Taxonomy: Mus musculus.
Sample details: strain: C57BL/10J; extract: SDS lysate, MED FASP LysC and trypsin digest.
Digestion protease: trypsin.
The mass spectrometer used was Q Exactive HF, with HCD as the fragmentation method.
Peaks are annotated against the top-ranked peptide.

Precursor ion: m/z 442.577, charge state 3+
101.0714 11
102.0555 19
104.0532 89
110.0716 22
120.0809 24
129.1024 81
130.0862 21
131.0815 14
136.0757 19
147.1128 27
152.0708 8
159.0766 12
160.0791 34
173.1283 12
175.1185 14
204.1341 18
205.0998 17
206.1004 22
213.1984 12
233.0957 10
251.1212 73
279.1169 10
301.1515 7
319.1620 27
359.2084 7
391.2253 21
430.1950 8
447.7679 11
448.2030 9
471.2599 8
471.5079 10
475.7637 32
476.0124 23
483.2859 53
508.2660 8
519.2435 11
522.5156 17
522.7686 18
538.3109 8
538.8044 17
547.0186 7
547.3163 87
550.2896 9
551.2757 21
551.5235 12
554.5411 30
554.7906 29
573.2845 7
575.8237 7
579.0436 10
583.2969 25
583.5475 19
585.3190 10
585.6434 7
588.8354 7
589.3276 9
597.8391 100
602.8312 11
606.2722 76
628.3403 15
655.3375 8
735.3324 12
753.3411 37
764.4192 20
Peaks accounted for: 597.8391 [y10^2], 104.0532 [immonium M], 547.3163 [y9^2], 483.2859 [y8^2], 391.2253 [y6^2], 764.4192 [y6-17], 538.8044 [y9-17^2], 205.0998 [a2], 175.1185 [y1], 101.0714 [immonium Q], 447.7679 [y7^2], 233.0957 [b2], 589.3276 [y10-17^2], 301.1515 [TQA internal], 588.8354 [y10-18^2]
Sequences that fit:
- MTQALPRQPQR (confidence 99%)
Mods: none; Molecular formula: C55H96N20O16S; Theoretical neutral mass: 1324.7034 Da; Residues whose order the peaks leave open: P6-Q10